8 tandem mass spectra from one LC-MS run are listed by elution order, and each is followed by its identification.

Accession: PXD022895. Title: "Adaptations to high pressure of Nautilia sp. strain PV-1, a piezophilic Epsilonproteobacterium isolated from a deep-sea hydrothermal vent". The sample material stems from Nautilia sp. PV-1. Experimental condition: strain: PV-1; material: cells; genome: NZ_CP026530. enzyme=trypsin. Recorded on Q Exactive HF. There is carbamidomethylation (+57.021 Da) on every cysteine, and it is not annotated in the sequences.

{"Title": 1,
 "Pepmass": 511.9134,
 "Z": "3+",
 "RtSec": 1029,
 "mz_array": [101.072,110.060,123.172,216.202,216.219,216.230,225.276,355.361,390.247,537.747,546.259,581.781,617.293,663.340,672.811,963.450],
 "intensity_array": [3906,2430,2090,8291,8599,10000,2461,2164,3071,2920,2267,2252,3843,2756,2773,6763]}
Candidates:
  ATQAAQDGQSADSRK	good, 90%
Chemical formula: C59H100N22O26 | Explained intensity: 46% | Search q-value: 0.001 | Stretches of unproven order: A1-Q3, D7-Q9, S10-D12, S13-K15
Ions assigned:
101.072,imm Q
390.247,y3
537.747,y10-NH3++
546.259,y10++
581.781,y11++
617.293,y12++
663.340,y6
672.811,y13-NH3++
963.450,y9

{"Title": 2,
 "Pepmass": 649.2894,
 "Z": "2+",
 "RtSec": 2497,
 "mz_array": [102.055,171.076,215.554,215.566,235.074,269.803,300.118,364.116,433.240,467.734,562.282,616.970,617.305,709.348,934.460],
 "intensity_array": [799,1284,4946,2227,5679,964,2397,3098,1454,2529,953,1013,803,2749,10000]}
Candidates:
  M(+15.99)SEPQFEGQTK	firm, 99%
Chemical formula: C54H84N14O21S | Explained intensity: 76% | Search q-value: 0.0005 | Stretches of unproven order: M1-S2, P4-Q5, G8-K11
Ions assigned:
102.055,imm E
171.076,b2-CH4SO
235.074,b2
300.118,b3-CH4SO
364.116,b3
433.240,y4
467.734,y8++
562.282,y5
709.348,y6
934.460,y8

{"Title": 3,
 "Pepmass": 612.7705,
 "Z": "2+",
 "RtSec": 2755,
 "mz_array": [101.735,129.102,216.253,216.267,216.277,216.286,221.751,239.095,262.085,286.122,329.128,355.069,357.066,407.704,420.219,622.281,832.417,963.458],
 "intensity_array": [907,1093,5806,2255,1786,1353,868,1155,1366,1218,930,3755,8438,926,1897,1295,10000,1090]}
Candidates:
  NM(+15.99)MPLSDGSTR	good, 90%
Chemical formula: C47H81N15O19S2 | Explained intensity: 38% | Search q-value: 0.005 | Stretches of unproven order: N1-M2, P4-L5, S6-D7, G8-R11
Ions assigned:
262.085,b2
329.128,b3-CH4SO
407.704,y8-H2O++
420.219,y4
622.281,y6
832.417,y8
963.458,y9

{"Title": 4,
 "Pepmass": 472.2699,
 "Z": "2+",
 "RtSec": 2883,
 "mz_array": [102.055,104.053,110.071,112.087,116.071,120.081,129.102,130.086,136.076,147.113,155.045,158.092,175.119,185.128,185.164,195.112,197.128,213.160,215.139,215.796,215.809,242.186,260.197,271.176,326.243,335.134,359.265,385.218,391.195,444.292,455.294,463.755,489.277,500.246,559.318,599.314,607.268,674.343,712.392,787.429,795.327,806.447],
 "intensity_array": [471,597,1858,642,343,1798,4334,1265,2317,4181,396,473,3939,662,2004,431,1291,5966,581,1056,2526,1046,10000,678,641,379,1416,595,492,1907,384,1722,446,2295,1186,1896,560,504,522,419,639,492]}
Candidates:
  RIDDVIGR	firm, 99%
Chemical formula: C39H70N14O13 | Explained intensity: 25% | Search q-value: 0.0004 | Stretches of unproven order: none
Ions assigned:
112.087,imm R-NH3
158.092,y1-NH3
175.119,y1
385.218,b3
444.292,y4
463.755,p-NH3++
500.246,b4
559.318,y5
599.314,b5
674.343,y6
712.392,b6
787.429,y7

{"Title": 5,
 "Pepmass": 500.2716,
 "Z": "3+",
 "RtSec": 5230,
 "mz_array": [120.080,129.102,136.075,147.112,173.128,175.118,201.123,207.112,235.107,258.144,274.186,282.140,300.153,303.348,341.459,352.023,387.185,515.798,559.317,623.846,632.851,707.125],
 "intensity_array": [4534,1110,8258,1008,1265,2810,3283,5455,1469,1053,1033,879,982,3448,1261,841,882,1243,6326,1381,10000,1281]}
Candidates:
  AYFSISSTTRPIR	good, 90%
Chemical formula: C67H107N19O20 | Explained intensity: 77% | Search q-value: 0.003 | Stretches of unproven order: A1-Y2, I5-I12
Ions assigned:
120.080,imm F
136.075,imm Y
173.128,internal-SI-CO
175.118,y1
201.123,internal-SI
207.112,a2
235.107,b2
515.798,y9++
559.317,y10++
623.846,y11-H2O++
632.851,y11++

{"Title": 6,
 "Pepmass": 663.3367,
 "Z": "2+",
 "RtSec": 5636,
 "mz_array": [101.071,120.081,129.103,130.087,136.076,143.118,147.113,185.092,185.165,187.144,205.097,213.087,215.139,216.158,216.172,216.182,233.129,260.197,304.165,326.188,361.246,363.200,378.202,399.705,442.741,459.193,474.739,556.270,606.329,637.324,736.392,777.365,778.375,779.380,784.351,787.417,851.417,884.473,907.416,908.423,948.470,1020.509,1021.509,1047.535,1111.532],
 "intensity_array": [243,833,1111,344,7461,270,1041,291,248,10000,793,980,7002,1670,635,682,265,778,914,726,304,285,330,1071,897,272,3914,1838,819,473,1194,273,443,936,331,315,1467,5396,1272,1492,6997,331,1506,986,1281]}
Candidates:
  TLYPDVM(+15.99)ETLK	firm, 99%
Chemical formula: C59H96N12O20S | Explained intensity: 77% | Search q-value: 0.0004 | Stretches of unproven order: T1-L2, M7-E8
Ions assigned:
129.103,y1-H2O
130.087,y1-NH3
136.076,imm Y
147.113,y1
185.092,internal-PD-CO
187.144,a2
213.087,internal-PD
215.139,b2
260.197,y2
361.246,y3
378.202,b3
442.741,y8-CH4SO++
459.193,internal-PDVM(+15.99)
474.739,y8++
556.270,y9++
637.324,y5
736.392,y6
787.417,y7-CH4SO
851.417,y7
884.473,y8-CH4SO
948.470,y8
1047.535,y9-CH4SO
1111.532,y9

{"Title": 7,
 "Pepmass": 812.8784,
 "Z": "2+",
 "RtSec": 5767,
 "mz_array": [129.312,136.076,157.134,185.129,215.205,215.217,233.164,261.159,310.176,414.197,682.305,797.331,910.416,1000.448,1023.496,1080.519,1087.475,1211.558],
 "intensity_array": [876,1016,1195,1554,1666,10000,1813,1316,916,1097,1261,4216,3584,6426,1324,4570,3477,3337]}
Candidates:
  IANDMGLIDENEYK	firm, 99%
Chemical formula: C69H109N17O26S | Explained intensity: 48% | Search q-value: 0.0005 | Stretches of unproven order: I1-A2, N3-D4, E10-E12, Y13-K14
Ions assigned:
136.076,imm Y
157.134,a2
185.129,b2
310.176,y2
414.197,b4
682.305,y5
797.331,y6
910.416,y7
1023.496,y8
1080.519,y9
1211.558,y10

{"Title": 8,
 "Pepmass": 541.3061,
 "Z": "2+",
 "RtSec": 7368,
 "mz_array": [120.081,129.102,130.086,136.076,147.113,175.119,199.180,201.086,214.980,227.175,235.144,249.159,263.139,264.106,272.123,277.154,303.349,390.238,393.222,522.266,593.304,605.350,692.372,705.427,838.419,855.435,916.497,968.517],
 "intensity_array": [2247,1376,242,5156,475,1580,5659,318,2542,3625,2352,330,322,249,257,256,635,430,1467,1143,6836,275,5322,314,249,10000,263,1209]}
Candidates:
  LLYVAEAFR	firm, 99%
Chemical formula: C52H80N12O13 | Explained intensity: 88% | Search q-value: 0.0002 | Stretches of unproven order: A7-F8
Ions assigned:
120.081,imm F
136.076,imm Y
175.119,y1
199.180,a2
201.086,internal-AE
227.175,b2
235.144,internal-YV-CO
249.159,internal-LY-CO
263.139,internal-YV
272.123,internal-AEA
277.154,internal-LY
390.238,b3
393.222,y3
522.266,y4
593.304,y5
692.372,y6
855.435,y7
968.517,y8